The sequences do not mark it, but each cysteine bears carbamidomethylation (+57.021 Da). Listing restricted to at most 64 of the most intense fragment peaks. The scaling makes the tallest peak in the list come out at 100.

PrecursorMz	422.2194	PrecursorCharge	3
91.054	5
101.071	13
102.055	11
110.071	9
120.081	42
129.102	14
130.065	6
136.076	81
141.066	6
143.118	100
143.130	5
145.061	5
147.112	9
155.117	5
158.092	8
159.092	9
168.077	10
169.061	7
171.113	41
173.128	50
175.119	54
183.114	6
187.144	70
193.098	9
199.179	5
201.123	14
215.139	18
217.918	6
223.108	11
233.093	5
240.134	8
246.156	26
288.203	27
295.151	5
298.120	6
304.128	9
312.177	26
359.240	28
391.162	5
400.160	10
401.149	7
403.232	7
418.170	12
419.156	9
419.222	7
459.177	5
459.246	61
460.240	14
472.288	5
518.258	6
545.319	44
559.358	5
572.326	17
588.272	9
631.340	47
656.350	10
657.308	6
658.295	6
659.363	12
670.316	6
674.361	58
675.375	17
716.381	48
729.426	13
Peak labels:
y1: 175.12
y2: 312.18
y3: 459.25
y4: 572.33
y5: 659.36
y6: 716.38
y2-NH3: 295.15
b2-H2O: 168.08
b2-NH3: 169.06
b4-H2O: 418.17
b4-NH3: 419.16
b6-H2O: 588.27
a1: 101.07
a2: 158.09
Imm-H: 110.07
Imm-F: 120.08
Imm-Y: 136.08
Best hit: QGYSLGSLFHR (near certain, 99%)
PTMs: none
Calculated monoisotopic mass: 1263.6360 Da
Mass error: +0.3 ppm
Matched intensity: 35%
Cleavages seen: 6 of 10
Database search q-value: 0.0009
Order not fixed by the main ion series: Q1-L5

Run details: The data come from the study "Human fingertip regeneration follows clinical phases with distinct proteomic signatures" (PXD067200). The sample under study is from Homo sapiens. Sample details: material: wound fluid; clinical group: fingertip amputation wound; treatment: silicone finger cap. The digesting enzyme was trypsin. The measurements were made on Q Exactive HF.